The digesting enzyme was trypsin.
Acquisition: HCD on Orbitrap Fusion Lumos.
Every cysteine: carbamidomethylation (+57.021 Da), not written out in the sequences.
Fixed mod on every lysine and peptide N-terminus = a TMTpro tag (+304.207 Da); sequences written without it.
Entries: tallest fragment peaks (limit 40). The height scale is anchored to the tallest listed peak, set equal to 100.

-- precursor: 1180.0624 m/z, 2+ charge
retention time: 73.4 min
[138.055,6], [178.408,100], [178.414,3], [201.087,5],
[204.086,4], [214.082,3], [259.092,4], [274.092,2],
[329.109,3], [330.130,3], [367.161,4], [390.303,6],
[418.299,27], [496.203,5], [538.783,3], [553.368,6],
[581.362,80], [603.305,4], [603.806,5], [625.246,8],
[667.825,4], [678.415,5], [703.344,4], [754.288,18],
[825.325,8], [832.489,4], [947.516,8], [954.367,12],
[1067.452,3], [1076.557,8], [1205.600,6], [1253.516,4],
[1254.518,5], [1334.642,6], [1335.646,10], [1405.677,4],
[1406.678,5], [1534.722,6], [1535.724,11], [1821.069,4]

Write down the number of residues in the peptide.
Its length is 19 residues.

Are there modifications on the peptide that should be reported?
None to report.

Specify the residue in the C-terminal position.
Tyrosine, Y.

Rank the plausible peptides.
  LYPPGDEEEAELADSSGLY, secure

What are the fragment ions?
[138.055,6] unknown, [178.408,100] unknown, [178.414,3] unknown, [201.087,5] unknown,
[204.086,4] unknown, [214.082,3] unknown, [259.092,4] unknown, [274.092,2] unknown,
[329.109,3] unknown, [330.130,3] internal EEA, [367.161,4] internal PPGD, [390.303,6] a1,
[418.299,27] b1, [496.203,5] internal PPGDE, [538.783,3] unknown, [553.368,6] a2,
[581.362,80] b2, [603.305,4] unknown, [603.806,5] unknown, [625.246,8] internal PPGDEE,
[667.825,4] unknown, [678.415,5] b3, [703.344,4] unknown, [754.288,18] unknown,
[825.325,8] unknown, [832.489,4] b5, [947.516,8] b6, [954.367,12] unknown,
[1067.452,3] unknown, [1076.557,8] b7, [1205.600,6] b8, [1253.516,4] unknown,
[1254.518,5] unknown, [1334.642,6] b9, [1335.646,10] b9 M+1, [1405.677,4] b10,
[1406.678,5] b10 M+1, [1534.722,6] b11, [1535.724,11] b11 M+1, [1821.069,4] unknown

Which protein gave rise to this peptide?
NFATC2-interacting protein (NFATC2IP, Q8NCF5), residues 146 to 164.

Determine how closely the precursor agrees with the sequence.
The m/z calculates to 1180.0611, so the error is +1.1 ppm.